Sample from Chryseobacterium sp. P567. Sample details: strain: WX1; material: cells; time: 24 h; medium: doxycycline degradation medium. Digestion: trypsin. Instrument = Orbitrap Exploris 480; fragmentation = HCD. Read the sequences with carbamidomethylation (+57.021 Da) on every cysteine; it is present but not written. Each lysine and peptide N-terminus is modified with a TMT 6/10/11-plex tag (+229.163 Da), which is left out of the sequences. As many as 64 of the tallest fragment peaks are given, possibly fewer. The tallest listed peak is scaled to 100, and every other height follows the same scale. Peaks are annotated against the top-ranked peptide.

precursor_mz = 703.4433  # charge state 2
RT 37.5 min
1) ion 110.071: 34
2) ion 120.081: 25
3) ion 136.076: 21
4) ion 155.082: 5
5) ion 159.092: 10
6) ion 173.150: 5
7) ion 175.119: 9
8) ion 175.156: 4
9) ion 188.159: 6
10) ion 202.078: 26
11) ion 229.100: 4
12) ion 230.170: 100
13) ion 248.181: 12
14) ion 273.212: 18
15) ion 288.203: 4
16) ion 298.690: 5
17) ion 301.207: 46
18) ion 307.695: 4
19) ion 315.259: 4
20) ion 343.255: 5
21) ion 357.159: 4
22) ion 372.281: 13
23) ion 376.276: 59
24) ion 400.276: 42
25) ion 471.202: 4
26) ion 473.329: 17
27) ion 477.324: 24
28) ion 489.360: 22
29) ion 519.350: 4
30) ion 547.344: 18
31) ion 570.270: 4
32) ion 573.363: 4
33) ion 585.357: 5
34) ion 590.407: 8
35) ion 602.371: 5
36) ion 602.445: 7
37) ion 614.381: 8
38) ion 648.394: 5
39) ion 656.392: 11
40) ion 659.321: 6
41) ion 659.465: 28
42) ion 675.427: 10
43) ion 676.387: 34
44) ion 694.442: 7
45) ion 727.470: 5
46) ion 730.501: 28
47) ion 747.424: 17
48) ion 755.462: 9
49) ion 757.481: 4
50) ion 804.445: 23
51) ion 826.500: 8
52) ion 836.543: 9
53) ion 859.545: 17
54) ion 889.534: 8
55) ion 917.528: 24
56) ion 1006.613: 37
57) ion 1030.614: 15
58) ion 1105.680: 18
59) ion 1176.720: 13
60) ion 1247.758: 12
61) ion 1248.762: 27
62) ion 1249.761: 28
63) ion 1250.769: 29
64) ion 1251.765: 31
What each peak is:
whole tag	230.170
y1	376.276
b1	301.207
b2	400.276
y7	1006.613
b4	676.387
y4	659.465
y5	730.501
immonium F	120.081
b7	917.528
b6	804.445
y2	489.360
b3	547.344
a1	273.212
y8	1105.680
b5	747.424
y6	859.545
b8	1030.614
a2	372.281
a7	889.534
prec-18(2+)	694.442
y3	602.445
a4	648.394
a3	519.350
Match: AVFEAGLLK
Estimated confidence: 99%
Formula: C61[13C]8H114N12[15N]2O16
Calculated monoisotopic mass: 1404.8746 Da
Mass error: -1.8 ppm
Share of listed intensity explained: 58%
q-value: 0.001
Peptide ends: one end was not made by the enzyme